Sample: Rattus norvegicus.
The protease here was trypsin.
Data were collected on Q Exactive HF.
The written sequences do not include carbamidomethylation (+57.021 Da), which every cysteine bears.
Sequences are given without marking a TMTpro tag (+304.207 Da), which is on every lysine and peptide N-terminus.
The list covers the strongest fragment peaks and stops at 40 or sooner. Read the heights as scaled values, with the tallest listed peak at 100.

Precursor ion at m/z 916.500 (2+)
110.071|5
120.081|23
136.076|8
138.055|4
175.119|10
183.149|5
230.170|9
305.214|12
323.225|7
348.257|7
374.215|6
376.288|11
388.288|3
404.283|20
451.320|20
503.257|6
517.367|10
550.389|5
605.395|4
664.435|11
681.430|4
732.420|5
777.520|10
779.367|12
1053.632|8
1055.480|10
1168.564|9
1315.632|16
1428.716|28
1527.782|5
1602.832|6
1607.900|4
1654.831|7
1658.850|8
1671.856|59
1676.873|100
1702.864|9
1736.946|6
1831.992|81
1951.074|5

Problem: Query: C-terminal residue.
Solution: Arginine (R)

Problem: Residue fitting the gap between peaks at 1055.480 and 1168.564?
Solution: Here the gap is 113.084, a match for leucine or isoleucine (L/I) with its residue mass of 113.084.

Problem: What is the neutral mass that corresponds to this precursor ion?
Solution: 1830.985 Da, where the mass equals 2 times (m/z − 1.00728).

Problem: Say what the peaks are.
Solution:
- 175.119: y1 +R
- 374.215: y3 +QA
- 503.257: y4 +E
- 779.367: y6 +FE
- 1055.480: y8 +FE
- 1168.564: y9 +L
- 1315.632: y10 +F
- 1428.716: y11 +L
- 404.283: b1 +V
- 517.367: b2 +L
- 664.435: b3 +F
- 777.520: b4 +L
- 1053.632: b6 +FE
- 376.288: a1
- 1831.992: prec
- 120.081: F immonium
- 305.214: intact tag

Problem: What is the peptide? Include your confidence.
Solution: VLFLFEFEEQAR
Assignment confidence: 99%